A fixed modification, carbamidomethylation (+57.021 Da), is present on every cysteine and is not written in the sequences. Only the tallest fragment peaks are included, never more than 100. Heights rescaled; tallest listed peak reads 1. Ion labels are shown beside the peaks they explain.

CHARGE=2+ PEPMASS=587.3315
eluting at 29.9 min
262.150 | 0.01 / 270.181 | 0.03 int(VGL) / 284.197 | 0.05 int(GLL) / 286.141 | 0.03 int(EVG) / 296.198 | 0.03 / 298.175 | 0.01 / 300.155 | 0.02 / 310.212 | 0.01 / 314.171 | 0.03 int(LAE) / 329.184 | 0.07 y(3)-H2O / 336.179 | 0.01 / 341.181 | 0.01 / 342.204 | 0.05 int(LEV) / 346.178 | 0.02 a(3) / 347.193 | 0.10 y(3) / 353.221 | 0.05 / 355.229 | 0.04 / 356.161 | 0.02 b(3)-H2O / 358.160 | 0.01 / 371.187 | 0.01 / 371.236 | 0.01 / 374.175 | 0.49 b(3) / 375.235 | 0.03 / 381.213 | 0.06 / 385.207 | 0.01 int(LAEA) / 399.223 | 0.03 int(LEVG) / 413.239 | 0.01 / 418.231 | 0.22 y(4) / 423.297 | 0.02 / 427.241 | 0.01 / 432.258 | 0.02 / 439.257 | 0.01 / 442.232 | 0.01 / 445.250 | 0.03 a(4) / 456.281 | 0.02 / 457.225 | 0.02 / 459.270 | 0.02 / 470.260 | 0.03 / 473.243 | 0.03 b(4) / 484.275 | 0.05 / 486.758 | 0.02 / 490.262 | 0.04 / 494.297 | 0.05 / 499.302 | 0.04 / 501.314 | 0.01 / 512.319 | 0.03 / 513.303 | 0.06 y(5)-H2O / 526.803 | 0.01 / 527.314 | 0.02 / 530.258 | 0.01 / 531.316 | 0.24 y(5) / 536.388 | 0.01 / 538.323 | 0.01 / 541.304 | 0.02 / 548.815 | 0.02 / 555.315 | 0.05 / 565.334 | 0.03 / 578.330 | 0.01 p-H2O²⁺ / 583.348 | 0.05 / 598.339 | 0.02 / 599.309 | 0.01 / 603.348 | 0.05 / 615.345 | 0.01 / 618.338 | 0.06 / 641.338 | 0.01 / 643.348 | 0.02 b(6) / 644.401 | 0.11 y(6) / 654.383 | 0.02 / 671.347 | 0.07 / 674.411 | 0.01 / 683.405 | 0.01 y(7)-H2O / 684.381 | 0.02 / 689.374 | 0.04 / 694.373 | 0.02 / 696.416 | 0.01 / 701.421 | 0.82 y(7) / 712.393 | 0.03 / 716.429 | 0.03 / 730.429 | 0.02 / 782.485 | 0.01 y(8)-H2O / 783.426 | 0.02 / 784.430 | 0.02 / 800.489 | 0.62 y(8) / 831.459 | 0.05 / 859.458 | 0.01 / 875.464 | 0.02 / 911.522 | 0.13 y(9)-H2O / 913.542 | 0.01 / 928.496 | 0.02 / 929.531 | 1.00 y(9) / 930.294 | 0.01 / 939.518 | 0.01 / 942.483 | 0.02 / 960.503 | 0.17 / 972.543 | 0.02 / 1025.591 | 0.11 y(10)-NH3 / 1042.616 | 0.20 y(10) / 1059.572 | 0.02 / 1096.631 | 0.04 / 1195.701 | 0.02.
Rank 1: MLEVGLLAEAK
Confidence: firm
Could also be: none in contention
Elemental formula: C52H92N12O16S
Calculated mass: 1172.6475 Da
Intensity explained: 71%
Bond coverage: 8 of 10
From protein: Glutamate-1-semialdehyde 2,1-aminomutase (hemL, Q1DFA7)
Protein positions: 332-342
Observed mass: 1172.648 Da
Order not fixed by the main ion series: E9-K11
Probable co-eluting peptide: PIVLIVAEQQPDGNLR/3 at m/z 588.00, with b(3) 310.212, b(4) 423.297, y(4) 459.270, y(6) 671.347

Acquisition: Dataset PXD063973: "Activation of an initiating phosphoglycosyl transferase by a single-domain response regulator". Sampled organism(s): Myxococcus xanthus DK 1622. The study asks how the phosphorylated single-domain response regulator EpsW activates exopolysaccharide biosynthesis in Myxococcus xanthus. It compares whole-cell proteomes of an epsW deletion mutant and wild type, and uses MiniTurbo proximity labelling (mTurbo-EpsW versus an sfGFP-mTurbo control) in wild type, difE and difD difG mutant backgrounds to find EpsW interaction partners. The proteins underwent trypsin digestion. Measured on Orbitrap Exploris 480 (HCD).